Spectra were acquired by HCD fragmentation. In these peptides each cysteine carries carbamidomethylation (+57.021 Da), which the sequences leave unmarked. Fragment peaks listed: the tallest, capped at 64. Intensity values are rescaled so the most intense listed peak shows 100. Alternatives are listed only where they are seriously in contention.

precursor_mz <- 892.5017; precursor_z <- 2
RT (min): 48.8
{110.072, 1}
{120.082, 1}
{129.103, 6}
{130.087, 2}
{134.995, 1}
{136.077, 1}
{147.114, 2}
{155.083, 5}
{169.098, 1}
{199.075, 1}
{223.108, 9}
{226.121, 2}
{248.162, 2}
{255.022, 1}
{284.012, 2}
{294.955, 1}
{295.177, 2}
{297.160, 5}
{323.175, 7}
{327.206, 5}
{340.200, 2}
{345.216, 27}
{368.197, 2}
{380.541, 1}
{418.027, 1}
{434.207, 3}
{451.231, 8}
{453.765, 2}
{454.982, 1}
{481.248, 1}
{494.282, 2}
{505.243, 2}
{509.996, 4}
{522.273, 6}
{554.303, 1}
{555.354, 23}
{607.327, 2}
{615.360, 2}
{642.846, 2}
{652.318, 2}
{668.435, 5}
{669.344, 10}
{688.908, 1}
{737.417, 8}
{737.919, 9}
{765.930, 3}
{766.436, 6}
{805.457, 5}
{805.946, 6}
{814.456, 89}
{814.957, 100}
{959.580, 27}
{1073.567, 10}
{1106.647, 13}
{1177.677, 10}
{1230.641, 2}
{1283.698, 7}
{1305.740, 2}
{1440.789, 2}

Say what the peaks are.
110.072 = imm(H), 120.082 = imm(F), 129.103 = a2, 130.087 = y1-NH3, 147.114 = y1, 155.083 = int PG, 169.098 = int PA, 226.121 = int GPA, 248.162 = y2, 297.160 = int PAQ, 323.175 = int PGPA, 327.206 = y3-H2O, 345.216 = y3, 368.197 = int PAQA, 451.231 = int PGPAQ, 522.273 = int PGPAQA, 555.354 = y5, 607.327 = b7, 668.435 = y6, 737.417 = y14++, 737.919 = y14++ M+1, 765.930 = y15++, 805.457 = y16-H2O++, 805.946 = y16-NH3++, 814.456 = y16++, 814.957 = y16++ M+1, 959.580 = y9, 1106.647 = y10, 1177.677 = y11, 1305.740 = y12

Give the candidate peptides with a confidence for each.
GVPGPAQAFPGHLPLPTK (prob. 99%)

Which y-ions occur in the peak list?
y1, y2, y3, y5, y6, y9, y10, y11, y12, y14, y15 and y16.

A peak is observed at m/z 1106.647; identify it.
The peak at m/z 1106.647 belongs to y10, i.e. the last 10 residues (FPGHLPLPTK), charge 1+.

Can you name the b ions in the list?
b7.